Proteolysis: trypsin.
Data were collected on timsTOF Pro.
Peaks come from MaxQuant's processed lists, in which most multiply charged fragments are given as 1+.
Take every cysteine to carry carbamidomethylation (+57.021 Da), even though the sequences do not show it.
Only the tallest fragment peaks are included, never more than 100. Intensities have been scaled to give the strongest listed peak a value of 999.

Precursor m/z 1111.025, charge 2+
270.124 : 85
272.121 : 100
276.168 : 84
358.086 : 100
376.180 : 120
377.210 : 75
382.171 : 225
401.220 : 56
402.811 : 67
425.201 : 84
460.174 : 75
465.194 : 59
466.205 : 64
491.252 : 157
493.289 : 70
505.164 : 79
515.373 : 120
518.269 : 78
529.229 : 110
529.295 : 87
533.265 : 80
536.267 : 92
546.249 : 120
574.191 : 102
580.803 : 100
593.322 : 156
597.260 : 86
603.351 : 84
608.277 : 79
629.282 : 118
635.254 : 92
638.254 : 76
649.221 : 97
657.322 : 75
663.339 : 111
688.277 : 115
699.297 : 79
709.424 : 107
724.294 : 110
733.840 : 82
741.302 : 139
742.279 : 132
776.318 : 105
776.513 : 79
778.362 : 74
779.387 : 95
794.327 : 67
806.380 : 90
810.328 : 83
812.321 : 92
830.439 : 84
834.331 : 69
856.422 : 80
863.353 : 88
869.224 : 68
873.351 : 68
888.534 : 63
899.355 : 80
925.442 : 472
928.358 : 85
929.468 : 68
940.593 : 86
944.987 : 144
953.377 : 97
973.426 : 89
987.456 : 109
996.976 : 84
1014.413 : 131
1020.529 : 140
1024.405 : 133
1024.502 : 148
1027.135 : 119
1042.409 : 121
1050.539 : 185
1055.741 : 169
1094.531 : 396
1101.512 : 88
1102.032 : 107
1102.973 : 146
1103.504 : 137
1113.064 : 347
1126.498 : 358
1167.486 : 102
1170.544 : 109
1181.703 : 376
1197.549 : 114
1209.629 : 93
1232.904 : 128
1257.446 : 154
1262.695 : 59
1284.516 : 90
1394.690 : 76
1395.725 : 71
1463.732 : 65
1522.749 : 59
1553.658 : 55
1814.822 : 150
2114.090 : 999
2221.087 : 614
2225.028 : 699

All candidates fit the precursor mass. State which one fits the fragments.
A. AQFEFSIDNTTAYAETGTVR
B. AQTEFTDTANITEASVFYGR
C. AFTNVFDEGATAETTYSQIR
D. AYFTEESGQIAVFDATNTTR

AYFTEESGQIAVFDATNTTR, labeled D. Counting the matched b and y ions gives 0 for A, 0 for B, 1 for C and 11 for D.

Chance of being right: 99%
Fragment assignments: 276.168 y2, 377.210 y3, 382.171 b3, 491.252 y4, 663.339 y6, 741.302 b6, 778.362 y7, 810.328 b7-H2O, 925.442 y8, 1024.502 y9, 1102.032 prec-H2O^2, 1126.498 b10, 1197.549 b11, 1463.732 y14-NH3